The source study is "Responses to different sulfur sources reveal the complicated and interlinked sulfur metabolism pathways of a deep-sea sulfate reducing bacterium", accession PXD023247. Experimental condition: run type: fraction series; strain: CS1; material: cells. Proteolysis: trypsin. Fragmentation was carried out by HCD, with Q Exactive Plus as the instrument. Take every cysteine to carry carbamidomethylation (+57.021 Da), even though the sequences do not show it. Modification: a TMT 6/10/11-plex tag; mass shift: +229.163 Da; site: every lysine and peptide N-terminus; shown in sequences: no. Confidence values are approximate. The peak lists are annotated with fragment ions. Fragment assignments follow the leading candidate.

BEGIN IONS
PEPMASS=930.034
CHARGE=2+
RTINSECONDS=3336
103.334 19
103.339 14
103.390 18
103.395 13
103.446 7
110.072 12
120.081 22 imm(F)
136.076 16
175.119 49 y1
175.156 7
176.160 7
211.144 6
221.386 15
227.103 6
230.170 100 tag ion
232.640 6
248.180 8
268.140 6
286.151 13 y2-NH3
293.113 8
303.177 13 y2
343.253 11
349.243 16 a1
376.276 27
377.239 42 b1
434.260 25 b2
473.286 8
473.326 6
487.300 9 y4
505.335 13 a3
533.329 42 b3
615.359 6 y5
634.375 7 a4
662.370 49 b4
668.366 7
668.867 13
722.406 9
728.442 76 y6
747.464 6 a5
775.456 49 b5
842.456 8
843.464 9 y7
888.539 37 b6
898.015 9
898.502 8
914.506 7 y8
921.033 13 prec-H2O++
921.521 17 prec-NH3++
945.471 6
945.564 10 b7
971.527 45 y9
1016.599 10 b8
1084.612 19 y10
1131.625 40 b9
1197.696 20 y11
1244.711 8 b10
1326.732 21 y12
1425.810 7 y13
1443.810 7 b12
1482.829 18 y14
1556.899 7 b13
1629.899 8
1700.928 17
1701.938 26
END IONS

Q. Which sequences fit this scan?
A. FGVELIGADLQAIQR, firm

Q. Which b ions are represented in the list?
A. b1, b2, b3, b4, b5, b6, b7, b8, b9, b10, b12 and b13.

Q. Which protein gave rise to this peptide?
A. Carbamoyl phosphate synthase large chain (carB, A0ABX6NID7), residues 111 to 125.